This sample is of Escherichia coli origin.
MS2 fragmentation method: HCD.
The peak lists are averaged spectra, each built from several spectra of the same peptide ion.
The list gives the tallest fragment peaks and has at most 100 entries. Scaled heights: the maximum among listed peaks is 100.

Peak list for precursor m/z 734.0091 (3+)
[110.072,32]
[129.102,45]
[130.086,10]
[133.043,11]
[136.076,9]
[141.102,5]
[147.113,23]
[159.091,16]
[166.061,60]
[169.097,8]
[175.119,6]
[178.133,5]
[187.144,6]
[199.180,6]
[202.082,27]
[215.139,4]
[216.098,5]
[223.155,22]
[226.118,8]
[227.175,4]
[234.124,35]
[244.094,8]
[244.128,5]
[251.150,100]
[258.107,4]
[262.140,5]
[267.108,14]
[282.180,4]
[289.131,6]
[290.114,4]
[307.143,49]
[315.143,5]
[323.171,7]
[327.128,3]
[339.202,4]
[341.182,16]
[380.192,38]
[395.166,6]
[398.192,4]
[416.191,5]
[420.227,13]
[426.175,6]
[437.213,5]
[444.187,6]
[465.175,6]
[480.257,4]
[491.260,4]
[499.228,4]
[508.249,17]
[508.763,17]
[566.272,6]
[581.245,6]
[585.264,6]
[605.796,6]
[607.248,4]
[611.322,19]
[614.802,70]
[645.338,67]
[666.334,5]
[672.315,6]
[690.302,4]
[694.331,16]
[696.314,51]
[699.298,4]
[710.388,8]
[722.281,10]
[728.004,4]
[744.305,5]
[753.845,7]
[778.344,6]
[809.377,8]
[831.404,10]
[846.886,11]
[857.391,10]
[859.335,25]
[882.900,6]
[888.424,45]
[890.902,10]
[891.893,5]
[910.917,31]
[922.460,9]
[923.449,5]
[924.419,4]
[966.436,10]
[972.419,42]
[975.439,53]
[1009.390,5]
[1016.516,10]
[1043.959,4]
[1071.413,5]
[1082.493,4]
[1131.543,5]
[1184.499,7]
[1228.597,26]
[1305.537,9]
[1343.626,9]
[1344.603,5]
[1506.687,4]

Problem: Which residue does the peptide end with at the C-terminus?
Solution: K (lysine).

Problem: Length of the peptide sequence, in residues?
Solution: Residue count: 20.

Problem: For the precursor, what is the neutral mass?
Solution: In daltons, 2199.005, from (m/z − 1.00728) × 3.

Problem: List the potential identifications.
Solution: IHEGAWYDPDKGGEPGALC[Carbamidomethyl]K - firm, 99%

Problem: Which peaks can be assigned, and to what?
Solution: 110.072: imm H, 129.102: y1-H2O+, 130.086: y1-NH3+, 133.043: imm C(cam), 136.076: imm Y, 147.113: y1+, 159.091: imm W, 223.155: a2+, 226.118: int(PGA), 244.094: int(GGE), 244.128: int(DK), 251.150: b2+, 258.107: int(EGA), 267.108: int(HE), 289.131: y2-H2O+, 290.114: y2-NH3+, 307.143: y2+, 315.143: int(GAW), 323.171: y6++, 339.202: int(PGAL), 341.182: int(PDK), 380.192: b3+, 395.166: int(HEGA), 420.227: y3+, 437.213: b4+, 444.187: int(EGAW), 465.175: int(WYD), 480.257: a5+, 491.260: y4+, 499.228: int(PGALC[Carbamidomethyl]), 508.249: b5+, 508.763: y10++, 566.272: y11++, 605.796: y12-H2O++, 614.802: y12++, 645.338: y6+, 666.334: a6+, 672.315: y13++, 694.331: b6+, 696.314: y19+++, 728.004: precursor-H2O+++, 753.845: y14++, 778.344: b14++, 831.404: y8+, 846.886: y15++, 857.391: b7+, 888.424: y9+, 890.902: b17++, 910.917: y17++, 966.436: y18-H2O++, 972.419: b8+, 975.439: y18++, 1016.516: y10+, 1043.959: y19++, 1131.543: y11+, 1184.499: b10+, 1228.597: y12+, 1343.626: y13+, 1506.687: y14+